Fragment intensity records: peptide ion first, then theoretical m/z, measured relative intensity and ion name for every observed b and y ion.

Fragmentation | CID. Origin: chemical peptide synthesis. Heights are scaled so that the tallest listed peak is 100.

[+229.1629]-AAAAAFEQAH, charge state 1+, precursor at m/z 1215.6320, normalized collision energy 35
372.244	4	b2
443.282	8	b3
514.319	16	b4
585.356	26	b5
631.283	2	y5
702.321	4	y6
732.424	24	b6
773.358	4	y7
844.395	4	y8
861.467	44	b7
915.432	6	y9
989.525	75	b8
1060.562	100	b9

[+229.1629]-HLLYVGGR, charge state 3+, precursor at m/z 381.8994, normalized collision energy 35
175.119	2	y1
194.619	5	y4++
232.140	3	y2
240.660	19	b2++
276.150	16	y5++
289.162	68	y3
297.202	70	b3++
332.692	6	y6++
367.229	26	b1
388.230	58	y4
389.235	14	y7++
428.268	18	b5++
456.779	3	b6++
480.313	75	b2
551.294	100	y5
593.397	54	b3
664.378	6	y6
756.461	12	b4

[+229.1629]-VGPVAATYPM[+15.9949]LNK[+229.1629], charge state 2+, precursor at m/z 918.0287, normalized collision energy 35
329.239	32	b1
376.276	20	y1
386.260	26	b2
483.313	4	b3
490.319	20	y2
582.381	42	b4
603.403	15	y3
653.418	54	b5
724.456	50	b6
725.402	16	y11++
750.438	3	y4
825.503	47	b7
847.491	100	y5
988.567	84	b8
1010.554	30	y6
1085.619	2	b9
1111.602	31	y7
1182.639	36	y8
1232.655	4	b10
1253.676	25	y9
1345.739	8	b11
1352.745	3	y10
1449.797	21	y11
1459.782	12	b12
1506.819	46	y12

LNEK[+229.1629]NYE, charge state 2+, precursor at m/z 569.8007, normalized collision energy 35
228.134	12	b2
311.124	27	y2
357.177	12	b3
357.721	4	b4++
391.716	15	y4++
414.742	24	b5++
425.167	23	y3
456.237	40	y5++
496.274	100	b6++
513.259	29	y6++
714.435	38	b4
782.425	23	y4
828.478	40	b5
911.467	26	y5
991.541	5	b6
1025.510	4	y6

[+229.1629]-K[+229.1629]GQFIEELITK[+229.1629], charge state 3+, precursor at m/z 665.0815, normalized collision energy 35
376.276	26	y1
386.758	8	b3++
460.292	25	b4++
477.323	54	y2
516.834	26	b5++
537.834	1	y7++
581.355	47	b6++
587.428	3	b1
590.407	51	y3
611.368	1	y8++
644.450	2	b2
645.877	87	b7++
702.419	100	b8++
703.492	29	y4
758.961	50	b9++
772.508	4	b3
809.484	17	b10++
832.534	14	y5
919.577	35	b4
961.577	16	y6
1032.661	3	b5
1074.661	3	y7
1161.703	2	b6
1221.729	2	y8
1290.746	1	b7
1403.830	2	b8
1516.914	1	b9

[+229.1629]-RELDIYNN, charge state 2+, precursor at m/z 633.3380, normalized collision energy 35
247.104	5	y2
372.216	36	b4++
386.271	3	b1
410.167	3	y3
428.758	8	b5++
510.290	14	b6++
515.314	5	b2
523.251	4	y4
567.311	100	b7++
743.425	23	b4
751.362	1	y6
856.509	8	b5
1019.572	9	b6
1133.615	2	b7

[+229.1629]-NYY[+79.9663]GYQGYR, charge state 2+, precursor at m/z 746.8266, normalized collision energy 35
338.182	20	y2
343.666	3	y5++
344.213	60	b1
395.204	55	y3
507.276	40	b2
523.262	36	y4
575.224	2	y8++
686.326	14	y5
750.306	12	b3
807.328	43	b4
970.391	76	b5
986.377	36	y7
1098.449	100	b6
1149.440	73	y8
1155.471	51	b7
1318.534	65	b8

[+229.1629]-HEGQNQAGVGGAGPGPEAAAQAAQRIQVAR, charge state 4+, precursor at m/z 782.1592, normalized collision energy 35
367.229	3	b1
398.201	5	b5++
462.230	36	b6++
496.272	1	b2
497.749	39	b7++
526.260	65	b8++
527.294	21	y15+++
553.293	5	b3
575.794	77	b9++
578.652	13	y17+++
597.659	6	y18+++
604.305	39	b10++
621.338	4	y19+++
632.815	19	b11++
640.345	5	y20+++
659.352	16	y21+++
668.334	36	b12++
677.389	1	y13++
681.352	4	b4
692.375	8	y22+++
696.845	58	b13++
711.382	12	y23+++
735.061	6	y24+++
745.371	4	b14++
773.882	4	b15++
790.437	6	y15++
795.395	3	b5
818.948	4	y16++
867.474	52	y17++
895.985	88	y18++
923.453	5	b6
931.503	23	y19++
960.014	30	y20++
960.827	39	b28+++
988.525	100	y21++
993.485	1	b20++
994.490	4	b7
1038.059	17	y22++
1051.512	1	b8
1057.514	3	b21++
1066.570	25	y23++
1102.088	17	y24++
1150.580	5	b9
1207.602	1	b10
1392.682	3	b13

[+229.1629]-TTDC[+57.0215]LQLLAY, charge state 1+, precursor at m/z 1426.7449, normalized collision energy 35
547.292	14	b3
707.323	6	b4
820.407	10	b5
948.466	45	b6
1061.550	69	b7
1174.634	100	b8
1245.671	91	b9

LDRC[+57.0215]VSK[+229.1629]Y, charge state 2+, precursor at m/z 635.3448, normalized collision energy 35
366.179	2	b6++
385.219	6	b3
443.239	3	y5++
521.289	100	y6++
539.339	6	y2
544.808	31	b7++
545.250	16	b4
578.803	3	y7++
644.318	1	b5
725.440	7	y4
731.350	2	b6
885.470	13	y5

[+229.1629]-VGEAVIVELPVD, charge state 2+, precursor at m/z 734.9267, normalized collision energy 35
330.166	50	y3
443.250	13	y4
515.303	1	b3
572.293	8	y5
671.361	10	y6
685.408	7	b5
784.445	4	y7
798.492	14	b6
897.561	19	b7
1026.603	22	b8
1139.687	100	b9
1140.615	53	y11

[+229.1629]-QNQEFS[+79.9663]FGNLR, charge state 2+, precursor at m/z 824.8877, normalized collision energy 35
288.203	10	y2
358.229	20	b1
387.171	1	y6++
402.246	11	y3
459.267	27	y4
460.705	5	y7++
472.272	13	b2
525.226	5	y8++
589.255	22	y9++
600.330	51	b3
606.336	100	y5
646.277	5	y10++
729.373	58	b4
773.334	32	y6
876.441	22	b5
920.403	12	y7
1043.440	5	b6
1049.445	10	y8
1177.504	13	y9
1190.508	5	b7
1247.530	9	b8
1291.547	19	y10
1361.573	7	b9
1474.656	13	b10

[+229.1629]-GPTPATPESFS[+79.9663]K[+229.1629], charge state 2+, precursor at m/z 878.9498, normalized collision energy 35
287.192	4	b1
376.276	100	y1
384.244	1	b2
485.292	28	b3
502.239	2	y6++
543.274	7	y2
582.345	3	b4
588.281	5	y8++
653.382	24	b5
687.331	3	y10++
690.343	27	y3
754.430	47	b6
777.375	43	y4
851.482	70	b7
906.417	11	y5
980.525	34	b8
1003.470	34	y6
1067.557	6	b9
1104.518	8	y7
1175.555	12	y8
1214.625	11	b10
1272.607	10	y9
1373.655	4	y10
1381.624	9	b11
1470.708	4	y11

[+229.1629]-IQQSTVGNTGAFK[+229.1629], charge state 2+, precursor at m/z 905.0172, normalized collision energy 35
343.254	26	b1
376.276	38	y1
471.313	31	b2
523.344	35	y2
594.381	14	y3
599.371	34	b3
651.403	34	y4
669.864	1	y11++
686.403	27	b4
733.894	3	y12++
752.450	30	y5
787.451	43	b5
866.493	19	y6
886.520	64	b6
923.515	100	y7
943.541	16	b7
1022.583	34	y8
1057.584	21	b8
1123.631	28	y9
1158.632	17	b9
1210.663	50	y10
1215.653	10	b10
1286.690	25	b11
1338.721	23	y11
1433.759	32	b12
1466.780	35	y12